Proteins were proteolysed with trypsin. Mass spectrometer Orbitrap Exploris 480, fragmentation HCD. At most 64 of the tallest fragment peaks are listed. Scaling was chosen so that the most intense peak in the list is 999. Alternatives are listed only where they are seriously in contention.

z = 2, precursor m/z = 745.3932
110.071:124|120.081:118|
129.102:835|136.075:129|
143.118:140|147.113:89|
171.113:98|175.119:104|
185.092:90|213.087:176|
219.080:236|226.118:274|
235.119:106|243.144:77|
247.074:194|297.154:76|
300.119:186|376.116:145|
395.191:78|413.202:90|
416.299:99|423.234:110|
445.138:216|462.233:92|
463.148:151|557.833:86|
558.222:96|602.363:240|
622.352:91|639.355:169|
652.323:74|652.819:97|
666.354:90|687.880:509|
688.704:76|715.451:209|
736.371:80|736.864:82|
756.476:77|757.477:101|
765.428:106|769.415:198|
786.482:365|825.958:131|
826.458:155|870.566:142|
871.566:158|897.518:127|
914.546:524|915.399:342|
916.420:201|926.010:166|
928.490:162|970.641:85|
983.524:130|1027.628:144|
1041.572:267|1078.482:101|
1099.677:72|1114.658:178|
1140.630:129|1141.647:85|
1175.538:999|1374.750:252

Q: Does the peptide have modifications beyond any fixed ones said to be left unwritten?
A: No reportable modification.

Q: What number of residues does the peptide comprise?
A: Residues: 13.

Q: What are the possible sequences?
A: DMESIQAIADRIK
Estimated probability: 90%

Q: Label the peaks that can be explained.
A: 129.10 (y1-H2O); 147.11 (y1); 219.08 (a2); 247.07 (b2); 376.12 (b3); 416.30 (y3); 445.14 (b4-H2O); 463.15 (b4); 557.83 (y10 2+); 558.22 (b5-H2O); 602.36 (y5); 622.35 (y11 2+); 687.88 (y12 2+); 715.45 (y6); 736.37 (parent-H2O 2+); 736.86 (parent-NH3 2+); 786.48 (y7); 897.52 (y8-NH3); 914.55 (y8); 1027.63 (y9); 1114.66 (y10); 1374.75 (y12)
Apparently also in the isolation window: VAPDSILYPHVLYVKDTFR (3+, m/z 745.07): 171.11 (b2); 175.12 (y1); 423.23 (y3); 666.35 (y5); 765.43 (y6); 928.49 (y7); 1041.57 (y8)